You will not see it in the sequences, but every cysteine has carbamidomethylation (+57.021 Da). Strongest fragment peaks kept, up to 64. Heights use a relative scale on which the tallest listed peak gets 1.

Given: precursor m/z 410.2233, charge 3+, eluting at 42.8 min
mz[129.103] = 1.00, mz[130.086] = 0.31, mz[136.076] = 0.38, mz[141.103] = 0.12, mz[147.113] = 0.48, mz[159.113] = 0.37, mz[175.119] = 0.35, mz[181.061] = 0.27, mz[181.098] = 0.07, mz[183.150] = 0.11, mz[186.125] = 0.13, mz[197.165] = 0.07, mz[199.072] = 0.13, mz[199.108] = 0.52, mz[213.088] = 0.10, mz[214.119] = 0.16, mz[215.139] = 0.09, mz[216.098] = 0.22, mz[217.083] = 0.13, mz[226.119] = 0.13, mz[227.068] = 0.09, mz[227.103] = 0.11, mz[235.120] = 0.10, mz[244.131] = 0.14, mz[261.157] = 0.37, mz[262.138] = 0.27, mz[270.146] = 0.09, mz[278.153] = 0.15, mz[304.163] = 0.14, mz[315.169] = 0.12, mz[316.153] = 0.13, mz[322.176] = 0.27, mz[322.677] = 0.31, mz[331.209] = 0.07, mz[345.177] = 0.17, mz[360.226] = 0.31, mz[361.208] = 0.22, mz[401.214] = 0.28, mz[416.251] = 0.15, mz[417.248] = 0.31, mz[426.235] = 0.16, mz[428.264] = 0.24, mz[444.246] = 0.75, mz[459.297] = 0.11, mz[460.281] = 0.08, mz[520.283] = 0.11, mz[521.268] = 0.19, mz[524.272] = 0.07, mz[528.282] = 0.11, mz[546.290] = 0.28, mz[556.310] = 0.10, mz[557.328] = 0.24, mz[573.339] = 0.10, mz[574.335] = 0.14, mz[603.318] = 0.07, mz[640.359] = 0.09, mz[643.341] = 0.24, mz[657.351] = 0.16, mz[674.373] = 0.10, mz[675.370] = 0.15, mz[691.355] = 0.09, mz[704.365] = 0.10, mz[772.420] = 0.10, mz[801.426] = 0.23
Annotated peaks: y1 at 175.119; y2 at 304.163; y5++ at 322.176; y7++ at 401.214; y3 at 417.248; y4-H2O at 528.282; y4 at 546.290; y5 at 643.341
Rank 1: AKLDGTPELER
How sure: very strong, 99%
Mods: none
Chemical formula: C52H89N15O19
Monoisotopic mass: 1227.6459 Da
Matched intensity: 15%
Cleavages seen: 6 of 10
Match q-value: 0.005
Residues the ladder does not order: A1-D4, G5-T6
Likely co-fragmented peptide: KSEVITNVVNK (3+, m/z 410.91): y1 at 147.113; y2 at 261.157; b3 at 345.177; y3 at 360.226; b4 at 444.246; y4 at 459.297; b5 at 557.328; y5 at 573.339; b7 at 772.420

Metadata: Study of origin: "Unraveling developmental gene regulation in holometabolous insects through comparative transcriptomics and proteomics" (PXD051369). Organism of origin: Bombyx mori. Sample details: material: whole animal; time: pupa, day 3 post-pupation; stage: pupa. Peptides were produced with trypsin as the protease. Acquisition details: instrument Orbitrap Exploris 480, fragmentation HCD.